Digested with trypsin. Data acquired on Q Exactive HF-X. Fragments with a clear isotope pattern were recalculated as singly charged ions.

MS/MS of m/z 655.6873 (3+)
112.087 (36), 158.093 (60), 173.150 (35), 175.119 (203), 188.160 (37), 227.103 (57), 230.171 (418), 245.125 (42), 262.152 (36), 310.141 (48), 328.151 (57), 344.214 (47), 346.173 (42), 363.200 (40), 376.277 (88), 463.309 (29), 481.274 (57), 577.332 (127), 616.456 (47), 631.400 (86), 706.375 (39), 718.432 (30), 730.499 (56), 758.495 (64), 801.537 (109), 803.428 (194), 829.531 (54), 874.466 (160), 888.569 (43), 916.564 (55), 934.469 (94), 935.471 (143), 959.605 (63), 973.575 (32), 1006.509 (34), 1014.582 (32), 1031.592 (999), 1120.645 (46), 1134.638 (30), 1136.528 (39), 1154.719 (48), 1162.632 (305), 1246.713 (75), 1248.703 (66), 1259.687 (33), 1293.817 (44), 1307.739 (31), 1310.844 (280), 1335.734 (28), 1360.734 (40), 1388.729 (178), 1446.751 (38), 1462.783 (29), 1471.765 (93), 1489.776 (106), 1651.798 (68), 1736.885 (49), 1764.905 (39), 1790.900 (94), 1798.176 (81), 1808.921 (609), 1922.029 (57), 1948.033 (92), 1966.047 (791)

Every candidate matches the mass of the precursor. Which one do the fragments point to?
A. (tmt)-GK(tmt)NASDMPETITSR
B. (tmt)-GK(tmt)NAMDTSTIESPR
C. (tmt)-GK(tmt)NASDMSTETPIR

A, which is (tmt)-GK(tmt)NASDMPETITSR. b and y ions matched: 16 for A, 4 for B and 9 for C.

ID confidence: 99%
Ions assigned:
- 1031.592: b6+
- 230.171: cleaved tag
- 1162.632: b7+
- 175.119: y1+
- 803.428: y7+
- 1388.729: b9+
- 577.332: y5+
- 801.537: a4+
- 1489.776: b10+
- 934.469: y8+
- 1471.765: b10-H2O+
- 758.495: b3+
- 158.093: y1-NH3+
- 227.103: internal-PE
- 328.151: internal-PET
- 730.499: a3+
- 916.564: b5+
- 829.531: b4+
- 310.141: internal-PET-H2O
- 616.456: a2+
- 888.569: a5+
- 245.125: y2-NH3+
- 346.173: y3-NH3+
- 363.200: y3+
- 1360.734: a9+
- 1136.528: y10+
- 706.375: y6+
- 112.087: immonium R-NH3
- 262.152: y2+
- 1259.687: b8+
- 1134.638: a7+